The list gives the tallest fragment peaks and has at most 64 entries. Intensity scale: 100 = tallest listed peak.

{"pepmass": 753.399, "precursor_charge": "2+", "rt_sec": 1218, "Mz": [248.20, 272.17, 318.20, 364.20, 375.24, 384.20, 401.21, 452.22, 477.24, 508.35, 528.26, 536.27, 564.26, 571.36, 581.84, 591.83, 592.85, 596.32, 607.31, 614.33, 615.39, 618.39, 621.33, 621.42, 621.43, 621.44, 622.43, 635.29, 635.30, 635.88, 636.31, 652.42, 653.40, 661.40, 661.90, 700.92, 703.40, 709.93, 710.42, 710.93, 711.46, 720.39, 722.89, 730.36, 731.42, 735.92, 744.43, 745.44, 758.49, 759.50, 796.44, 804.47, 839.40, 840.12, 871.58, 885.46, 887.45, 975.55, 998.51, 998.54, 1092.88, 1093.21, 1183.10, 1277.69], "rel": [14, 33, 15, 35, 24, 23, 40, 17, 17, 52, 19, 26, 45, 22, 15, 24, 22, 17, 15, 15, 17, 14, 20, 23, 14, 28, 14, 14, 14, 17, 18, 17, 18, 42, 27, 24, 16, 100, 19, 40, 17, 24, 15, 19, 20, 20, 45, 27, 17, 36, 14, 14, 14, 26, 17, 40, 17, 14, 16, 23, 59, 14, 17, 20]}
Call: SPSEYALHILFTK (almost certain)
Intensity explained: 40%
Cleavages seen: 10 of 12
Protein match: Cell morphogenesis protein PAG1 (TAO3, P40468)
Position in protein: 160-172
Taxon: Saccharomyces cerevisiae
Measured neutral mass: 1504.783 Da
Residues the ladder does not order: L10-F11, T12-K13
Fragment matches: 248.20 y2 | 508.35 y4 | 621.44 y5 | 758.49 y6 | 871.58 y7 | 661.40 y11++ | 709.93 y12++ | 272.17 b3 | 401.21 b4 | 564.26 b5 | 635.29 b6 | 885.46 b8 | 998.54 b9 | 730.36 b7-H2O | 536.27 a5 | 607.31 a6 | 720.39 a7 | 744.43 precursor-H2O++ | 622.43 y5 13C

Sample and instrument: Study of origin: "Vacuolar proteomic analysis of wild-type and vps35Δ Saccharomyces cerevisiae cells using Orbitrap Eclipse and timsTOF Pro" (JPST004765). The specimen is from Saccharomyces cerevisiae. Recorded for this sample: strain: BY4741; material: isolated vacuoles; genotype: vps35 deletion; time: stationary phase. Digestion of the proteins employed trypsin. Fragments were measured at unit resolution, so match them within 0.5 m/z.